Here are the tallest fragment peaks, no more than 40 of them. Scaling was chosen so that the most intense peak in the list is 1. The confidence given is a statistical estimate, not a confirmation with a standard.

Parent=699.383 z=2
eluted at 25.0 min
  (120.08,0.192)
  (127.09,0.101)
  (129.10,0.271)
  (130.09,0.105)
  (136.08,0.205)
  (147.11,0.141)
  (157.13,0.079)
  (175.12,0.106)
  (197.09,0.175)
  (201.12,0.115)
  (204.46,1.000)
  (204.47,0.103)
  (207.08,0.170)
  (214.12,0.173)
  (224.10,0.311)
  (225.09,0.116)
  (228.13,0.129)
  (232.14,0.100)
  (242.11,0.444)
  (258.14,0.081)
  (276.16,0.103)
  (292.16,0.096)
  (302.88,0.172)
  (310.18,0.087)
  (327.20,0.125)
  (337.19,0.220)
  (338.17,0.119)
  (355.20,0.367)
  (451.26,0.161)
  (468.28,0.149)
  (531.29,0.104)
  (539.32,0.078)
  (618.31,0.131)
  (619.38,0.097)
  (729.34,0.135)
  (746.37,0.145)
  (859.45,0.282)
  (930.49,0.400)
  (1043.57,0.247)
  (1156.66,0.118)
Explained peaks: y1 (147.11), y2 (276.16), y5 (618.31), y6 (746.37), y7 (859.45), y8 (930.49), y9 (1043.57), y10 (1156.66), b2 (242.11), b3 (355.20), b4 (468.28), b5 (539.32), y1-H2O (129.10), y1-NH3 (130.09), y2-H2O (258.14), y6-NH3 (729.34), b2-H2O (224.10), b2-NH3 (225.09), b3-H2O (337.19), b3-NH3 (338.17), b4-NH3 (451.26), a1 (127.09), a2 (214.12), a3 (327.20), int(SI) (201.12)
Best hit: [+26.0157]-QSILAIQNEVEK
Reliability: fairly confident, 85%
Could also be: anything else (doubtful, 15%)
PTMs: an acetaldehyde adduct on the N-terminus
Bond coverage: 8 of 11
Organism: Mus musculus
Observed mass: 1396.751 Da
Residues whose order the peaks leave open: Q1-S2, N8-V10

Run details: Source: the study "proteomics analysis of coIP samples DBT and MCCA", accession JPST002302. Origin (species): Mus musculus. The sample: genotype: wild type; treatment: IgG control pull-down. The proteins underwent trypsin digestion. Run on Q Exactive, fragmented with HCD.